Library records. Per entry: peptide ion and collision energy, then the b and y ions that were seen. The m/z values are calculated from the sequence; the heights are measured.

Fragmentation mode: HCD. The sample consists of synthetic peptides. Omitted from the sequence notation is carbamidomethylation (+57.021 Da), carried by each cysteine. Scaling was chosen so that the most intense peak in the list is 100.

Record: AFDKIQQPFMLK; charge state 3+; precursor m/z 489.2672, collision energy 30
147.1128 29 y1
219.1128 27 b2
260.1969 23 y2
318.1829 15 y5(2+)
334.1397 4 b3
391.2374 14 y3
462.2347 3 b4
538.3058 14 y4
566.8310 16 y9(2+)
575.3188 5 b5
624.3445 79 y10(2+)
635.3585 100 y5
697.8787 42 y11(2+)
703.3774 11 b6
763.4171 16 y6
831.4359 3 b7
891.4757 32 y7
1004.5598 39 y8

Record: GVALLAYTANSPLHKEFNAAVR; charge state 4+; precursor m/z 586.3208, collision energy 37
157.0972 79 b2
175.1190 26 y1
228.1343 100 b3
274.1874 3 y2
341.2183 22 b4
345.2245 7 y3
416.2616 10 y4
427.9069 3 y11(3+)
454.3024 3 b5
467.7589 8 y8(2+)
525.3395 3 b6
530.3045 11 y5
536.2883 41 y9(2+)
552.2935 2 y15(3+)
592.8304 6 y10(2+)
606.6479 2 y16(3+)
641.3568 60 y11(2+)
677.3729 32 y6
684.8727 31 y12(2+)
741.8942 33 y13(2+)
777.4128 65 y14(2+)
806.4155 51 y7
827.9366 84 y15(2+)
833.4516 6 b16(2+)
909.4683 35 y16(2+)
934.5105 45 y8
944.9869 26 y17(2+)
1001.5289 8 y18(2+)
1071.5695 25 y9
1184.6534 5 y10
1281.7062 21 y11
1368.7383 6 y12
1482.7811 3 y13

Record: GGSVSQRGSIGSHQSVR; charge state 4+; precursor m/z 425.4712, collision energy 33
115.0502 12 b2
175.1190 18 y1
202.0822 8 b3
245.1426 1 y4(2+)
274.1874 4 y2
313.6721 30 y5(2+)
357.1881 6 y6(2+)
361.2194 34 y3
385.6988 10 y7(2+)
395.2145 3 y11(3+)
437.9007 9 y12(3+)
442.2408 7 y8(2+)
465.2436 1 b10(2+)
466.9114 100 y13(3+)
485.7569 2 y9(2+)
489.2780 65 y4
499.9342 20 y14(3+)
514.2676 4 y10(2+)
528.9449 9 y15(3+)
592.3182 2 y11(2+)
626.3369 14 y5
656.3475 4 y12(2+)
699.8635 36 y13(2+)
713.3689 7 y6
749.3976 2 y14(2+)
770.3904 14 y7
883.4744 2 y8
929.4799 1 b10
1027.5280 2 y10

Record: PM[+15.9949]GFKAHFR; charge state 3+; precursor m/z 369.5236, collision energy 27
175.1190 26 y1
230.1268 43 y3(2+)
245.0954 16 b2
265.6453 18 y4(2+)
302.1169 8 b3
322.1874 52 y2
324.6623 3 b6(2+)
329.6928 26 y5(2+)
393.1918 4 b7(2+)
403.2270 16 y6(2+)
431.7378 96 y7(2+)
449.1853 10 b4
459.2463 80 y3
466.7260 2 b8(2+)
505.2555 60 y8(2+)
530.2834 100 y4
577.2803 3 b5
658.3784 32 y5
805.4468 5 y6
862.4683 6 y7

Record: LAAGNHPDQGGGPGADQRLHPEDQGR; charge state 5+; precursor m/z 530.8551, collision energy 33
175.1190 12 y1
185.1284 54 b2
351.1643 92 y6(2+)
360.1990 28 y3
412.5462 31 y10(3+)
475.2259 17 y4
476.2358 10 y8(2+)
481.2279 8 b10(2+)
525.9256 100 y14(3+)
538.2494 5 b12(2+)
544.9327 20 y15(3+)
563.9399 17 y16(3+)
564.2889 15 b6
582.9471 13 y17(3+)
604.2686 14 y5
618.3156 48 y10(2+)
625.6332 9 y18(3+)
675.8291 17 y11(2+)
696.3265 44 y20(3+)
701.3213 39 y6
711.3477 19 y12(2+)
739.8584 49 y13(2+)
788.3848 34 y14(2+)
799.0342 17 y23(3+)
816.8955 13 y15(2+)
822.7133 8 y24(3+)
845.4062 16 y16(2+)
850.3984 11 b18(2+)
873.9169 12 y17(2+)
995.4597 7 y19(2+)

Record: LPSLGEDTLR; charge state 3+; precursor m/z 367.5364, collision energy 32
175.1190 100 y1
211.1441 17 b2
288.2030 37 y2
298.1761 43 b3
389.2507 12 y3
411.2602 4 b4
504.2776 11 y4
690.3417 4 y6
803.4258 3 y7

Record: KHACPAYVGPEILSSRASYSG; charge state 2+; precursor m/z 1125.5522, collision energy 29
266.1612 27 b2
337.1983 21 b3
497.2289 50 b4
665.3188 8 b6
814.3690 7 y8
828.3821 16 b7
877.4414 7 y17(2+)
919.4725 8 b17(2+)
927.4506 38 b8
927.4531 38 y9
957.4567 10 y18(2+)
984.4720 7 b9
1061.5048 100 y20(2+)
1088.0363 6 b20(2+)
1266.6324 12 y12
1323.6514 34 b12
1323.6539 34 y13
1422.7223 11 y14

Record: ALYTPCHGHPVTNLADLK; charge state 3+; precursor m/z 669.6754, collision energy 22
147.1128 1 y1
185.1284 18 b2
260.1969 15 y2
348.1918 8 b3
449.2395 9 b4
485.7820 11 y9(2+)
519.2347 6 b9(2+)
617.2953 2 b11(2+)
731.3670 4 y13(2+)
774.4356 2 y7
779.8934 90 y14(2+)
830.4172 52 y15(2+)
874.4147 28 b16(2+)
911.9489 100 y16(2+)
930.9567 2 b17(2+)
968.4909 1 y17(2+)
970.5568 5 y9
1037.4622 5 b9

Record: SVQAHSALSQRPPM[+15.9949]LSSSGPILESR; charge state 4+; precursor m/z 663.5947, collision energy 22
175.1190 2 y1
187.1077 11 b2
252.6425 7 y4(2+)
262.1510 13 y2
315.1663 2 b3
341.1694 2 b7(2+)
357.7109 100 y6(2+)
386.2216 35 y7(2+)
389.2073 2 b11(3+)
391.1936 33 y3
397.7114 7 b8(2+)
429.7376 16 y8(2+)
441.2274 6 b9(2+)
473.2536 14 y9(2+)
502.9209 34 b14(3+)
504.2776 52 y4
516.7697 6 y10(2+)
540.6156 19 b15(3+)
569.6263 62 b16(3+)
573.3117 3 y11(2+)
583.3073 31 b11(2+)
598.6370 6 b17(3+)
610.2944 3 b6
617.3617 14 y5
631.8336 4 b12(2+)
646.6548 8 b19(3+)
679.0057 8 b20(3+)
681.3315 8 b7
695.3558 3 y13(2+)
714.4145 82 y6
753.8777 37 b14(2+)
754.3951 36 b22(3+)
771.4359 35 y7
794.4155 9 b8
810.4197 49 b15(2+)
821.9327 4 y15(2+)
822.4237 24 y23(3+)
826.4199 3 b24(3+)
853.9358 31 b16(2+)
855.4465 6 y24(3+)
858.4680 27 y8
885.9620 4 y16(2+)
897.4518 18 b17(2+)
929.4780 7 y17(2+)
940.9678 20 b18(2+)
945.5000 33 y9
969.4785 66 b19(2+)
1032.5320 7 y10
1074.5470 8 b21(2+)

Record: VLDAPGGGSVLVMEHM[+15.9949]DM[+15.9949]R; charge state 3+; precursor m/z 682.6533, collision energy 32
175.1190 17 y1
213.1598 47 b2
322.1544 32 y2
328.1867 100 b3
399.2238 9 b4
584.2167 5 y4
597.2592 2 y9(2+)
690.3094 2 y11(2+)
718.8202 4 y12(2+)
721.2756 12 y5
747.3309 6 y13(2+)
754.3730 5 b9
775.8416 20 y14(2+)
824.3680 74 y15(2+)
850.3182 10 y6
859.8866 11 y16(2+)
973.9421 2 y18(2+)
981.3587 25 y7
1080.4271 13 y8
1193.5111 16 y9
1292.5796 4 y10

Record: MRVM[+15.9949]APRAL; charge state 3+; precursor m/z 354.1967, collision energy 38
132.1019 8 y1
144.5781 2 b2(2+)
194.1123 5 b3(2+)
203.1390 4 y2
228.6501 3 y4(2+)
288.1489 85 b2
387.2173 54 b3
387.2206 54 y7(2+)
456.2929 100 y4
465.2711 2 y8(2+)
527.3300 24 y5
534.2527 13 b4
674.3654 2 y6

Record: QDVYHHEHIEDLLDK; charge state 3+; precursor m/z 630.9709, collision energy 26
147.1128 71 y1
244.0928 51 b2
262.1397 56 y2
343.1612 30 b3
375.2238 10 y3
488.3079 58 y4
491.7638 38 y8(2+)
523.7256 25 b8(2+)
556.2852 15 y9(2+)
580.2676 10 b9(2+)
603.3348 10 y5
624.8146 86 y10(2+)
693.3441 97 y11(2+)
702.3024 31 b11(2+)
732.3774 57 y6
758.8444 13 b12(2+)
774.8757 92 y12(2+)
824.4099 100 y13(2+)
845.4615 34 y7
872.8999 37 b14(2+)
881.9234 65 y14(2+)
982.5204 12 y8